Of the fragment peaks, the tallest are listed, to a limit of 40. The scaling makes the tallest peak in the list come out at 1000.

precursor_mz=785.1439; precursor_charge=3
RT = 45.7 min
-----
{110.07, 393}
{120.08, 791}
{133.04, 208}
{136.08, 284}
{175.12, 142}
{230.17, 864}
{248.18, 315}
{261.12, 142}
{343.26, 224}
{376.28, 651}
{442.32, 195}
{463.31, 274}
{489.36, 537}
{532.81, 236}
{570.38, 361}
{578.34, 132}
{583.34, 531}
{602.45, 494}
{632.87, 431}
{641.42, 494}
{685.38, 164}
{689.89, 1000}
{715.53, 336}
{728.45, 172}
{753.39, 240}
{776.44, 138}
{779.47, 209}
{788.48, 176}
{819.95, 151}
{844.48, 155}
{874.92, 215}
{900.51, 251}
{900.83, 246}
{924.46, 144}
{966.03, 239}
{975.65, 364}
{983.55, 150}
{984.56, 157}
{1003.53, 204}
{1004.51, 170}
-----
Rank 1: [+229.1629]-K[+229.1629]YANETVNPYLIIK[+229.1629] (confident)
Modified residues: a TMT 6/10/11-plex tag on the N-terminus, a TMT 6/10/11-plex tag on K1 and a TMT 6/10/11-plex tag on K14 | Chemical formula: C102[13C]12H184N21[15N]3O28 | Calculated mass: 2352.4026 Da | Share of listed intensity explained: 50% | Backbone bonds with an ion: 8 of 13 | Protein: Calpain-6 (Capn6, A6KG84) | Species: Rattus norvegicus
Identified fragments: 376.28 [y1], 489.36 [y2], 602.45 [y3], 715.53 [y4], 975.65 [y6], 532.81 [b5++], 583.34 [b6++], 632.87 [b7++], 689.89 [b8++], 819.95 [b10++], 779.47 [parent-NH3+++], 261.12 [PY internal], 136.08 [Imm-Y], 230.17 [intact tag]

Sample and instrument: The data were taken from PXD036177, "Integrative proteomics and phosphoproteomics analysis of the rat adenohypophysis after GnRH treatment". The sample analysed here came from Rattus norvegicus. The study asks how gonadotropin-releasing hormone (GnRH) stimulation changes protein abundance and protein phosphorylation in the rat adenohypophysis, in relation to FSH synthesis and secretion. Male rats received a GnRH analog (gonadorelin) or served as negative controls, three pooled replicates per group. Samples were TMT-labelled, combined, fractionated by high-pH HPLC and analysed for the proteome and an IMAC-enriched phosphoproteome. Sample details: material: adenohypophysis; multiplexed conditions: negative control and GnRH (gonadorelin) treated. Proteolytic enzyme: trypsin. Spectra from Q Exactive HF, fragmentation method HCD.